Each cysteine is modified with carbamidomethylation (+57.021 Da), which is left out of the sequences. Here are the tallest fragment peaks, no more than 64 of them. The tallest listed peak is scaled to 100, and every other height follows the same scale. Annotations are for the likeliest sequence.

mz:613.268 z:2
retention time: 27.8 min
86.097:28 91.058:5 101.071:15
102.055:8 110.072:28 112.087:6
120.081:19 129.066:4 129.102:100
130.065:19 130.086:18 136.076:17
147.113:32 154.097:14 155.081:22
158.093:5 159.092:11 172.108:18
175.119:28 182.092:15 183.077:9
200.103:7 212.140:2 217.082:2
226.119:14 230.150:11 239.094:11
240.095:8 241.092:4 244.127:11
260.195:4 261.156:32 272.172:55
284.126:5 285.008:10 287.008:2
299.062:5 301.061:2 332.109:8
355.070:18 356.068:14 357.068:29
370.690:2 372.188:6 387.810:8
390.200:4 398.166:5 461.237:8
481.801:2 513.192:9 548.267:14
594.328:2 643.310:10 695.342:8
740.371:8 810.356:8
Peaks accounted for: y1 +K at 147.113 | y2 +N at 261.156 | y3 +E at 390.200 | y4 +A at 461.237 | y5 +S at 548.267 | y6 +F at 695.342 | y7 +D at 810.356 | b2 +QA at 200.103 | y1-H2O at 129.102 | y1-NH3 at 130.086 | y2-NH3 at 244.127 | y3-H2O at 372.188 | b2-H2O at 182.092 | b2-NH3 at 183.077 | b3-NH3 at 284.126 | b4-H2O at 398.166 | b5-H2O at 513.192 | a1 at 101.071 | a2 at 172.108 | internal-TDD at 332.109 | imm. E at 102.055 | imm. F at 120.081
Peptide: QATDDFSAENK - 99%
Modified residues: none; Molecular formula: C50H76N14O22; Monoisotopic mass: 1224.5259 Da; Share of listed intensity explained: 46%; Measured neutral mass: 1224.521 Da

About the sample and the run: Organism of origin: Arabidopsis thaliana. Sample details: strain: Col-0; material: roots; treatment: naphthyl acetic acid; dose: 5 µM; time: 3 days after treatment (17 days growth); medium: 0.3x Murashige and Skoog, 1% sucrose, liquid; extract: anti-GFP co-immunoprecipitation of crosslinked microsomes. Enzyme: trypsin. Instrument = Q Exactive.